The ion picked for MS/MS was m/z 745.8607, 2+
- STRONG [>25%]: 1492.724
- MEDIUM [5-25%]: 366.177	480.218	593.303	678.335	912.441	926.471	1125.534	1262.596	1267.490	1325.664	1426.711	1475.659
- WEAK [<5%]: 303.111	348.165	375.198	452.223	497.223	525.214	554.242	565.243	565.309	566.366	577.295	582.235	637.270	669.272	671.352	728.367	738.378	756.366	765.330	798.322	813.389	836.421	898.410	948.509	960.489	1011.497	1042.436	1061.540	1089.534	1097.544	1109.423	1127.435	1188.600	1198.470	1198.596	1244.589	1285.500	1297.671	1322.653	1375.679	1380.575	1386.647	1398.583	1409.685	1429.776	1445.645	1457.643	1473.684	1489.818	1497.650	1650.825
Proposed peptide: DIHNIYGLYVHM[Oxidation] (99%)
Calculated monoisotopic mass: 1489.7024 Da
Backbone bonds with an ion: 11 of 11
Protein match: Neutral alpha-glucosidase AB (Ganab, Q8BHN3)
Location: 570-581
Species: Mus musculus
Measured neutral mass: 1489.707 Da
Termini: one end was not made by the enzyme
Stretches of unproven order: none
Explained peaks:
1262.596,y10+
480.218,b4+
593.303,b5+
366.177,b3+
1325.664,b11+
1125.534,y9+
926.471,b8+
756.366,b6+
898.410,y7+
565.243,y4+
303.111,y2+
1089.534,b9+
1198.596,y10-CH4SO+
1061.540,a9+
1011.497,y8+
1375.679,y11+
813.389,b7+
565.309,a5+
1188.600,b10+
671.352,y6-CH4SO+
728.367,a6+
452.223,a4+
348.165,b3-H2O+
1297.671,a11+

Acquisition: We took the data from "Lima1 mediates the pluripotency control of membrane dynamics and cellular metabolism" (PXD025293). Sample species: Mus musculus. Sample details: treatment: proximity-dependent biotinylation of Lima1 interactors; extract: anti-biotin antibody enrichment of biotinylated peptides. The digesting enzyme was trypsin. Instrument of acquisition: timsTOF Pro. Fragments with a clear isotope pattern were recalculated as singly charged ions.